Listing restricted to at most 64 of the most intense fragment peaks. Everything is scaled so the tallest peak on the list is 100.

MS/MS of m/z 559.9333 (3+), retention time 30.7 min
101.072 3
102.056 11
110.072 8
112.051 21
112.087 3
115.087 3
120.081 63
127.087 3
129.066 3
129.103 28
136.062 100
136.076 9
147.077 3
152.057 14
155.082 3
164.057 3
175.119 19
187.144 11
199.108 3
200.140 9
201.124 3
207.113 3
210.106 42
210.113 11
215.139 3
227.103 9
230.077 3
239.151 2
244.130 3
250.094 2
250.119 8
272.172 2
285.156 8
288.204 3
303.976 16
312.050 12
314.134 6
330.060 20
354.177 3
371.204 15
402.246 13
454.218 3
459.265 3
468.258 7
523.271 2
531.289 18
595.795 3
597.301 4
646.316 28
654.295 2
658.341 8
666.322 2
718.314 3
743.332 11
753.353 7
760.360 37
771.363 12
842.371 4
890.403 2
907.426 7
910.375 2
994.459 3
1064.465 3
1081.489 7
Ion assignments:
* 175.119 = y1
* 288.204 = y2
* 402.246 = y3
* 531.289 = y4
* 646.316 = y5
* 760.360 = y6
* 907.426 = y7
* 454.218 = y7 2+
* 994.459 = y8
* 1081.489 = y9
* 654.295 = y11 2+
* 200.140 = b2
* 371.204 = b4
* 468.258 = b5
* 597.301 = b6
* 771.363 = b8
* 743.332 = y6-NH3
* 890.403 = y7-NH3
* 1064.465 = y9-NH3
* 239.151 = b3-H2O
* 354.177 = b4-NH3
* 666.322 = b7-H2O
* 753.353 = b8-H2O
* 199.108 = int PE-CO
* 227.103 = int PE
* 230.077 = int ND
* 314.134 = int PES
* 102.056 = Imm-E
* 112.087 = Imm-R-NH3
* 120.081 = Imm-F
Match: AKGNPESSFNDENLR, probability 99%
Molecular formula: C69H108N22O27
Monoisotopic mass: 1676.7754 Da
Precursor error: +1.6 ppm
Backbone bonds with an ion: 12 of 14
Order not shown by the fragments: A1-K2, G3-N4

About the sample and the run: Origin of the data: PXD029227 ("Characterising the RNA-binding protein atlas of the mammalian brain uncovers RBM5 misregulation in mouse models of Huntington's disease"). This sample is of Mus musculus origin. Sample conditions: material: brain hemisphere dissociated cells; genotype: wild type (R6/2 littermate); treatment: UV cross-linked (254 nm); extract: oligo(dT) pull-down of RNA-bound peptides; method: Q Exactive HF, C18 nanoLC, DDA. Protease used: trypsin. Fragmentation mode: HCD.